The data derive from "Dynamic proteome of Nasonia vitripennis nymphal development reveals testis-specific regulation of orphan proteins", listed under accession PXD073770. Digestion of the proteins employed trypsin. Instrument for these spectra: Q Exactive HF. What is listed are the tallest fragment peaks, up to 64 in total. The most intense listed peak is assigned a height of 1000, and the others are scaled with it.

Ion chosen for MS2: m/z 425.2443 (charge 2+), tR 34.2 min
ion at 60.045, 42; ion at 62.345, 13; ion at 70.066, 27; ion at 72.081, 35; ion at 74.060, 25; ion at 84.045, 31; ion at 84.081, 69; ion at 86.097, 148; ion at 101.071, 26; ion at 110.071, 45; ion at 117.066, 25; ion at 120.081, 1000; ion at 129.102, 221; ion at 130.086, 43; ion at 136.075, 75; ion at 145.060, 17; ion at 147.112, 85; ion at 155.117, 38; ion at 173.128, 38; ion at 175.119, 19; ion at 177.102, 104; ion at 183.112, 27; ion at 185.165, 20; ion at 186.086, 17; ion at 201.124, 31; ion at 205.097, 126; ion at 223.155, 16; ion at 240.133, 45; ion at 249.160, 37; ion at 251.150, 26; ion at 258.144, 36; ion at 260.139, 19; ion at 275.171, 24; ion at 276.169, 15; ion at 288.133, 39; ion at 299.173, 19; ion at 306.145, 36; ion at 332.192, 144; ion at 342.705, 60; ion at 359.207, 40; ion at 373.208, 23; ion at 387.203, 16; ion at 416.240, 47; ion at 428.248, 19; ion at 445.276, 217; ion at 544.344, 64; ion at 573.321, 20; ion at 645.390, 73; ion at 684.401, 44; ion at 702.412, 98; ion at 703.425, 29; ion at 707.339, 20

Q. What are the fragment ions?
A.
m/z 147.11: y_1
m/z 275.17: y_2
m/z 332.19: y_3
m/z 445.28: y_4
m/z 544.34: y_5
m/z 645.39: y_6
m/z 702.41: y_7
m/z 205.10: b_2
m/z 306.15: b_3
m/z 129.10: y_1-H2O
m/z 130.09: y_1-NH3
m/z 258.14: y_2-NH3
m/z 428.25: y_4-NH3
m/z 684.40: y_7-H2O
m/z 342.71: y_7-H2O++
m/z 288.13: b_3-H2O
m/z 387.20: b_4-H2O
m/z 177.10: a_2
m/z 416.24: prec-H2O++
m/z 173.13: internal TV-CO
m/z 183.11: internal TV-H2O
m/z 186.09: internal GQ
m/z 201.12: internal TV
m/z 299.17: internal LGQ
m/z 72.08: imm. V
m/z 74.06: imm. T
m/z 84.05: imm. Q-NH3
m/z 84.08: imm. K-NH3
m/z 86.10: imm. L/I
m/z 101.07: imm. Q
m/z 120.08: imm. F

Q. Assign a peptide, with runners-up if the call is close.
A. FGTVLGQK
ID confidence: near certain, 99%

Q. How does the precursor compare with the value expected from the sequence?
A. The m/z calculates to 425.2451, so the error is -1.8 ppm.

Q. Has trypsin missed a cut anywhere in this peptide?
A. No site was missed.

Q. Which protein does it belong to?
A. Uncharacterized protein (100115937, A0A7M7GG25), residues 136 to 143.

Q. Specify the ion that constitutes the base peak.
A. That's imm. F at m/z 120.081, in other words the immonium ion of phenylalanine.